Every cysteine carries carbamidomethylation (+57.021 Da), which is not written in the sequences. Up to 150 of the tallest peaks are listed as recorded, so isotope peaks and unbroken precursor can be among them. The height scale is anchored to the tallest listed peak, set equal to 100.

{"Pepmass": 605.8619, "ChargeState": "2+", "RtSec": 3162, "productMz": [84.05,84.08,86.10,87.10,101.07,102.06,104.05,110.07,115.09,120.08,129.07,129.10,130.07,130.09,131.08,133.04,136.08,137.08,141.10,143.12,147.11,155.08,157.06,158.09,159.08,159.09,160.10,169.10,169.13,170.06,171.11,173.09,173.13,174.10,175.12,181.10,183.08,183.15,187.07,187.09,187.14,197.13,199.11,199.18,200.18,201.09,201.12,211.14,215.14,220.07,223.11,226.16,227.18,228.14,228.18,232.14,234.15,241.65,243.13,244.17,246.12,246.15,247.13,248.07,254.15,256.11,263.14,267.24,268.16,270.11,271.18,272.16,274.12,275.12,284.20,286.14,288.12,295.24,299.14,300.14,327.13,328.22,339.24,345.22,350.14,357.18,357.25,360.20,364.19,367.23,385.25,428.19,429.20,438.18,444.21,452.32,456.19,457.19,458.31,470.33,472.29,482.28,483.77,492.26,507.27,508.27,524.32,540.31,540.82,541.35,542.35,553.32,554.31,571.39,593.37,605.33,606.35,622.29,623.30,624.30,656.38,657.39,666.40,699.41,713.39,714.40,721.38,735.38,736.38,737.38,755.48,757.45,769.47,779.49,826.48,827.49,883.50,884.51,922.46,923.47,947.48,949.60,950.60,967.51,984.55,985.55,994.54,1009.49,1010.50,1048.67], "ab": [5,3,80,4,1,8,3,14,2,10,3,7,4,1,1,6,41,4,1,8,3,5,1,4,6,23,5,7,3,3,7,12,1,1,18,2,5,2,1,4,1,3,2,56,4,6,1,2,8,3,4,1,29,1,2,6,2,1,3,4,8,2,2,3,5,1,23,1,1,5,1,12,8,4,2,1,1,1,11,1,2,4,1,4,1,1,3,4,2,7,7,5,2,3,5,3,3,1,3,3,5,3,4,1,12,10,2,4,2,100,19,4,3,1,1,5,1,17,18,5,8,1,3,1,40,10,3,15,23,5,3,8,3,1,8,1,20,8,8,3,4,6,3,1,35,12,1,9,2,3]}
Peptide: LLTGIGDPLVGR
Estimated probability: 0.99
Modified residues: none
Chemical formula: C54H95N15O16
Error: +0.9 ppm
Matched intensity: 52%
Cleavages seen: 8 of 11
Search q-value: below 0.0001
Protein: Probable adenylyltransferase/sulfurtransferase MoeZ (moeB, Q0RD00)
Location: 221-232
Taxon: Frankia alni
Order not fixed by the main ion series: P8-V10
Peaks accounted for: y(5) 541.35 | immonium L/I 86.10 | a(2) 199.18 | y(7) 713.39 | y(10) 984.55 | b(2) 227.18 | y(9) 883.50 | y(5) isotope 542.35 | y(1) 175.12 | y(10) isotope 985.55 | int LTG 272.16 | y(7) isotope 714.40 | int GI-CO 143.12 | y(8) 826.48 | y(6) 656.38 | int LT 215.14 | y(9) isotope 884.51 | b(4) 385.25 | int GI 171.11 | b(4)-H2O 367.23 | y(2) 232.14 | int TG 159.08 | int GDP 270.11 | int LTG-H2O 254.15 | y(11)-H2O 2+ 540.31 | immonium L/I isotope 87.10 | b(3) 328.22 | y(10)-H2O 2+ 483.77 | y(1)-NH3 158.09 | a(2) isotope 200.18 | a(4) 357.25 | int LT-H2O 197.13 | int PL 211.14 | b(2) isotope 228.18 | y(5)-NH3 524.32 | y(11)-H2O 2+ isotope 540.82 | int PL-CO 183.15 | y(8) isotope 827.49 | int LT-CO 187.14 | int IGD 286.14 | int TG-CO 131.08 | int GIG 228.14

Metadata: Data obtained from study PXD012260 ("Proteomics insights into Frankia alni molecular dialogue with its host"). This sample is of Frankia alni ACN14a origin. Sample details: strain: ACN14a. enzyme=trypsin. Acquired on Q Exactive.